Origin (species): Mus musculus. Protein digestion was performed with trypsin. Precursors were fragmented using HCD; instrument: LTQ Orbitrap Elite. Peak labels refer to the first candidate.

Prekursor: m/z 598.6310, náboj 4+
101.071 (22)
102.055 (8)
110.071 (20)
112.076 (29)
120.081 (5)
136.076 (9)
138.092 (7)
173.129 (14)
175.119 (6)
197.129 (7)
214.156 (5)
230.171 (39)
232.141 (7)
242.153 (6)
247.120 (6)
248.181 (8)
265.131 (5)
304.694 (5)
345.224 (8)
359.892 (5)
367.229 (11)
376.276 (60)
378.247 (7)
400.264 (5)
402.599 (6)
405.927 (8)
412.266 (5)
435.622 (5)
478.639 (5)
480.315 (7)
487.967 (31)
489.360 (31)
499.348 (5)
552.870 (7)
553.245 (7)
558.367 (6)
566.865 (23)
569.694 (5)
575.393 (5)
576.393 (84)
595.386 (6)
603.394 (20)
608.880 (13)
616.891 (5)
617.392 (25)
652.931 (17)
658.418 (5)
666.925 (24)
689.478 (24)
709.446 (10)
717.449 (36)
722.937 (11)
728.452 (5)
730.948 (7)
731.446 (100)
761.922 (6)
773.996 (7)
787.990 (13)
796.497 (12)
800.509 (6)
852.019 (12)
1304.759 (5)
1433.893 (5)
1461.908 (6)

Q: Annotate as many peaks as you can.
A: y1 (376.276), y2 (489.360), y3 (576.393), y4 (689.478), b5²⁺ (566.865), b5³⁺ (378.247), b6²⁺ (617.392), b7²⁺ (666.925), b8²⁺ (731.446), b8³⁺ (487.967), b9²⁺ (787.990), b10²⁺ (852.019), y5-NH3 (800.509), y5-H2O²⁺ (400.264), b6-NH3²⁺ (608.880), b7-NH3²⁺ (658.418), b8-NH3²⁺ (722.937), internal LQ-CO (214.156), internal LQ (242.153), immonium Q (101.071), immonium E (102.055), immonium F (120.081), tag ion (230.171)

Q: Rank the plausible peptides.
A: [TMT6plex]-RK[TMT6plex]FLETVELQISLK[TMT6plex] (secure, 99%)

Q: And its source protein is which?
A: Large ribosomal subunit protein uL1 (Rpl10a, P53026), residues 26 to 39.

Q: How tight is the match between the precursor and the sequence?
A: Using the theoretical m/z of 598.6290, one obtains an error of +3.3 ppm.

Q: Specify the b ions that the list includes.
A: b5, b6, b7, b8, b9 and b10.

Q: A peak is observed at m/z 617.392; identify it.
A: m/z 617.392 is assigned as b6²⁺, that is, the first 6 residues (RKFLET), charge 2+.